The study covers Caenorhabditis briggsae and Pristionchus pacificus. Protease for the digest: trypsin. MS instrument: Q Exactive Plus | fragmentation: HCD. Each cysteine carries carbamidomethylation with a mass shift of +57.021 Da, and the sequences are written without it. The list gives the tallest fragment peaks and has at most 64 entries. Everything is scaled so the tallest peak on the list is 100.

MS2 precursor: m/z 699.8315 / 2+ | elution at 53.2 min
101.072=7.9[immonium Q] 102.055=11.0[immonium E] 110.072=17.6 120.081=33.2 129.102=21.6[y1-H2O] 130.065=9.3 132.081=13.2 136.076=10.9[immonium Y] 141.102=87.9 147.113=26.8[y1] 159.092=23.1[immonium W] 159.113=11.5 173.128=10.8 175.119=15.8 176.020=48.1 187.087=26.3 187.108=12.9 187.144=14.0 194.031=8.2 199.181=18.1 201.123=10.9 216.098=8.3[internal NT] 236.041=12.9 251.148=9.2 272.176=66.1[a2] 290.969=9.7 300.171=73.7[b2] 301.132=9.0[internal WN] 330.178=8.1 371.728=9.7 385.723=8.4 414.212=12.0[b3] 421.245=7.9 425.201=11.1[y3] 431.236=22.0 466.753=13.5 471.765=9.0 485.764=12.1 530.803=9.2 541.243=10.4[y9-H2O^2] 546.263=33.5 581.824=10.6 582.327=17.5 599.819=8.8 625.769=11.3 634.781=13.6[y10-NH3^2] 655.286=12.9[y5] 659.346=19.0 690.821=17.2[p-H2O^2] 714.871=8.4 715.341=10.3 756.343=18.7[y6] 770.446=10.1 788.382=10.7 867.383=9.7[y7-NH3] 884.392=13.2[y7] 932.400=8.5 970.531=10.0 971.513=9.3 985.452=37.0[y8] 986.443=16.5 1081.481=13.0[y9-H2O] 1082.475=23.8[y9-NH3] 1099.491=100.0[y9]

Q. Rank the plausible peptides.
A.
1) LWNTQTTEYDK: near certain, 99%

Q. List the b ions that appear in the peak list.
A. b2 and b3.